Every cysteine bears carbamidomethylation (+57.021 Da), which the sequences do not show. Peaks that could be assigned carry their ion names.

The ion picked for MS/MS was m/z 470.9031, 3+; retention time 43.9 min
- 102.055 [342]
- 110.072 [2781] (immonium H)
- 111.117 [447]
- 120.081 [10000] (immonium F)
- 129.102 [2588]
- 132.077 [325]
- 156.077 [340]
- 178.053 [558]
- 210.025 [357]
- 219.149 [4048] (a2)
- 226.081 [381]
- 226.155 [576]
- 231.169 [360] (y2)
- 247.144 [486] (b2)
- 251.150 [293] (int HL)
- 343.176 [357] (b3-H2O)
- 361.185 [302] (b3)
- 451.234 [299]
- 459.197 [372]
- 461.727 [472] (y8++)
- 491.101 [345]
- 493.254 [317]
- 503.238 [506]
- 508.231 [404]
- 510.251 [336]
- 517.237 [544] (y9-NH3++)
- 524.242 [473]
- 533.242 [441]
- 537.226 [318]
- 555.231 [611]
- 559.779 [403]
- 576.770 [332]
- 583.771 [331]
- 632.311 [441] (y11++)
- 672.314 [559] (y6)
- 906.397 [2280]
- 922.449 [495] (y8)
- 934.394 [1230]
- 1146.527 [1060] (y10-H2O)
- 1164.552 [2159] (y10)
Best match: FVNQHLCGSHLV
ID confidence: confident
Precursor mass error: +0.0 ppm | Bonds covered: 6 of 11 | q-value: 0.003 | Measured neutral mass: 1409.687 Da

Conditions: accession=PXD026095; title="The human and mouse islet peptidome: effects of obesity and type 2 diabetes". The study's record names Homo sapiens and Mus musculus. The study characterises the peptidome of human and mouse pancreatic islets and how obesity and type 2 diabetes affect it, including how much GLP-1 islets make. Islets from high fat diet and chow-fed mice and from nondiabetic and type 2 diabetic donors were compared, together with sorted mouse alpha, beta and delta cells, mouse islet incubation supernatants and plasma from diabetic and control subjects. No protease was used to prepare these peptides. Instrument | Q Exactive.